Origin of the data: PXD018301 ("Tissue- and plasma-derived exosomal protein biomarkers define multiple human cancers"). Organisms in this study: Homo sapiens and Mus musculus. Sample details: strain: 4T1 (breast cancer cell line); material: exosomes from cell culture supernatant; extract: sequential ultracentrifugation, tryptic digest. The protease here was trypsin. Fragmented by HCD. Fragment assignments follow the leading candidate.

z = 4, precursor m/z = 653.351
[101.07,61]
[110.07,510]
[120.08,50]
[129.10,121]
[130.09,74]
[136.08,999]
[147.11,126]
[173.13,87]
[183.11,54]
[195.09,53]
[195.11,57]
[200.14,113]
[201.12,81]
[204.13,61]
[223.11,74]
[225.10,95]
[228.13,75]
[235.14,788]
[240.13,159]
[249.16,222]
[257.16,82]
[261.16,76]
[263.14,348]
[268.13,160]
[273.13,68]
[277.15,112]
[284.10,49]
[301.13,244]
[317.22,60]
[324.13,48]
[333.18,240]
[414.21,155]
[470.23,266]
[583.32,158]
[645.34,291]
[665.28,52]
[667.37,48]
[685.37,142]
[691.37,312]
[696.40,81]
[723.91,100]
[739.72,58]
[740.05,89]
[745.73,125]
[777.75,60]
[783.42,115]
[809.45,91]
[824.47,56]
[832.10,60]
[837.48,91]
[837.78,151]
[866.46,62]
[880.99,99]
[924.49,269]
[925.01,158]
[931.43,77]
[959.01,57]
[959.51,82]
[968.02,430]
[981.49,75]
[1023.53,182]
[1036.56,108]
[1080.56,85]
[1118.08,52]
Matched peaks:
147.11,y1
333.18,y3
470.23,y4
583.32,y5
195.11,y5(3+)
696.40,y6
824.47,y7
667.37,y11(2+)
723.91,y12(2+)
837.48,y15(2+)
880.99,y16(2+)
968.02,y18(2+)
1036.56,y19(2+)
691.37,y19(3+)
1118.08,y20(2+)
745.73,y20(3+)
783.42,y21(3+)
837.78,y22(3+)
263.14,b2
129.10,y1-H2O
130.09,y1-NH3
959.01,y18-H2O(2+)
959.51,y18-NH3(2+)
235.14,a2
195.09,int HG
225.10,int HS
228.13,int GGL
249.16,int YI-CO
273.13,int YH-CO
277.15,int YI
301.13,int YH
324.13,int HGE
414.21,int IYH
101.07,imm(Q)
110.07,imm(H)
136.08,imm(Y)
Proposed sequence: VYIYHSSSGGLLRQPQQIIHGEK (0.99)
Modifications: none
Calculated monoisotopic mass: 2609.3714 Da
Backbone bonds with an ion: 15 of 22
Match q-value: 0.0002
From protein: Integrin alpha-3 (Itga3, Q62470)
Position in protein: 400-422
Measured neutral mass: 2609.375 Da